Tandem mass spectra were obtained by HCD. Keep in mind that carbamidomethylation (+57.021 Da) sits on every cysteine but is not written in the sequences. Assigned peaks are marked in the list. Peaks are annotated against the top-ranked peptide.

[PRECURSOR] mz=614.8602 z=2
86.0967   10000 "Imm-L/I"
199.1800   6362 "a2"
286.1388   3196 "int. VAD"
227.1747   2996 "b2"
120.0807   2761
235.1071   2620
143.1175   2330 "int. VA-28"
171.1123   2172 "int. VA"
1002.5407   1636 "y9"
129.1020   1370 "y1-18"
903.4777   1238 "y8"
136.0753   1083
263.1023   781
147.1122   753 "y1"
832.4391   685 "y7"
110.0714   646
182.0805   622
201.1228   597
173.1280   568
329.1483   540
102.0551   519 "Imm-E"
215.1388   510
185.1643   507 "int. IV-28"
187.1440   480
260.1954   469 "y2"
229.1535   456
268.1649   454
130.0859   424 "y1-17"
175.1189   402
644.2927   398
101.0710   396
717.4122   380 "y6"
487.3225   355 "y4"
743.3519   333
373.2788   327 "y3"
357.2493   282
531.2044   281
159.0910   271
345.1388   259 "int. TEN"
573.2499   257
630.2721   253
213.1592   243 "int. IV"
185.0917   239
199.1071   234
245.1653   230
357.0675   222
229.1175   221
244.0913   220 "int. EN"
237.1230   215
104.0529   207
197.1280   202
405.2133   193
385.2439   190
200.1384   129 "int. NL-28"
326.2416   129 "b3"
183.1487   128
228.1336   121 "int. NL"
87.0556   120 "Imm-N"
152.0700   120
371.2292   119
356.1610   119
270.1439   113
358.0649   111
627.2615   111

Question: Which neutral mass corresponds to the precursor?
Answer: 1227.706 Da, i.e. (m/z − 1.00728) × 2.

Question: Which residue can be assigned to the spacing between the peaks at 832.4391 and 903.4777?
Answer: It works out to 71.0386, which fits alanine (A) (residue mass 71.0371).

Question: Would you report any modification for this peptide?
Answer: No, nothing to report.

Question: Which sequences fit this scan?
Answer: LIVADTENLLK - 0.99

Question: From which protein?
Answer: Dolichyl-diphosphooligosaccharide--protein glycosyltransferase 48 kDa subunit (DDOST, P39656), residues 172 to 182.

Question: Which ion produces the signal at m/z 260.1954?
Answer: At m/z 260.1954 the ion is y2, which denotes the last 2 residues (LK), charge 1+.